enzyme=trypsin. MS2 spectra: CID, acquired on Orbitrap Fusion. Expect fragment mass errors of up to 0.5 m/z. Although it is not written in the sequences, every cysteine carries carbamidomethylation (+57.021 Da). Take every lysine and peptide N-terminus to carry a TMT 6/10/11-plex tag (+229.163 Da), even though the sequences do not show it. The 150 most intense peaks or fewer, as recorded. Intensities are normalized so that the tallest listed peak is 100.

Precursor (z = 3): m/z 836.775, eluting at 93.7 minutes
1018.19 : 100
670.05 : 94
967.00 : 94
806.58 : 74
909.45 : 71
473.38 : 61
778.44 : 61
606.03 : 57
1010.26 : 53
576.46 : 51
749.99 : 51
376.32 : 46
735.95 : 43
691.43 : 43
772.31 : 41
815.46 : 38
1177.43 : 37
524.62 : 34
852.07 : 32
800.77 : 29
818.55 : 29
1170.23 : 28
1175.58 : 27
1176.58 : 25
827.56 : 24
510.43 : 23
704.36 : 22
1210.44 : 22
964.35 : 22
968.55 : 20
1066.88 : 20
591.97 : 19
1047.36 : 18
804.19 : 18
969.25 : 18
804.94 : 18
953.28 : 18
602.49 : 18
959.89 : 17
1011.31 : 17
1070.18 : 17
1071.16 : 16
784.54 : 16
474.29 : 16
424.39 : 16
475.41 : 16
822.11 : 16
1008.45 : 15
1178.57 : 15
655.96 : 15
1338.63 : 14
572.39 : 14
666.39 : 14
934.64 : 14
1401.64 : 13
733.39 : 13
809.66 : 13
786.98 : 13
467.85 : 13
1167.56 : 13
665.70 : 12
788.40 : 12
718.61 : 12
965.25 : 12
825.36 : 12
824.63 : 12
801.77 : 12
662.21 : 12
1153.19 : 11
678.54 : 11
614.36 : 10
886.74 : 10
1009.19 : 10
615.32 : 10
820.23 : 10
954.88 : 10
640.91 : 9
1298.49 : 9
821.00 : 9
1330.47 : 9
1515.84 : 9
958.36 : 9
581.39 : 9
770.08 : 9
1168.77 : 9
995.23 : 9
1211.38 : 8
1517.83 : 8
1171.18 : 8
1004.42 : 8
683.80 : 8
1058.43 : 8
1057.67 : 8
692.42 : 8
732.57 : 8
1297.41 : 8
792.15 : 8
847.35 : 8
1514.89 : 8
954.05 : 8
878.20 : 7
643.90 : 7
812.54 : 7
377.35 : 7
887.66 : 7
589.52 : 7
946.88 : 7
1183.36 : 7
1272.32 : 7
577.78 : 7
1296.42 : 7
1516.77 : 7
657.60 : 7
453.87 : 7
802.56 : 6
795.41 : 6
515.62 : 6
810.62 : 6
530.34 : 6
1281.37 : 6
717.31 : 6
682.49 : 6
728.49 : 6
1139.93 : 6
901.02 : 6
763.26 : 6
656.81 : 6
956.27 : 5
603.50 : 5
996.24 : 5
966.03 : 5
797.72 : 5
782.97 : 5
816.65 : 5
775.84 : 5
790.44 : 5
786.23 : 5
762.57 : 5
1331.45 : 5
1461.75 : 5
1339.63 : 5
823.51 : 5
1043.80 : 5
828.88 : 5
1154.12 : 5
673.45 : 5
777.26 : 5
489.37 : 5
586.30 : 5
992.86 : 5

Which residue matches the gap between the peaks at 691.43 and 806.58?
That is a gap of 115.15, so it matches aspartate (D) (residue mass 115.03).

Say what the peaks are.
376.32 (y1), 576.46 (y3), 691.43 (y4), 806.58 (y5), 1298.49 (y9), 1461.75 (y10), 718.61 (b2), 424.39 (b3 2+), 934.64 (b4), 467.85 (b4 2+), 524.62 (b5 2+), 606.03 (b6 2+), 1338.63 (b7), 670.05 (b7 2+), 749.99 (b8 2+), 778.44 (b9 2+), 852.07 (b10 2+), 909.45 (b11 2+), 967.00 (b12 2+), 673.45 (y4-H2O), 377.35 (y1 iso1), 692.42 (y4 iso1), 1339.63 (b7 iso1)

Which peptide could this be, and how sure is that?
- KMESLYQCGFDDTVK, probability 99%

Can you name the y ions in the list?
y1, y3, y4, y5, y9 and y10.

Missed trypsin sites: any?
1, namely after K1.

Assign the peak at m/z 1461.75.
At m/z 1461.75 the ion is y10, which denotes the last 10 residues (YQCGFDDTVK), charge 1+.

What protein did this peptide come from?
Patatin-like phospholipase domain-containing protein 4 (PNPLA4, P41247), residues 230 to 244.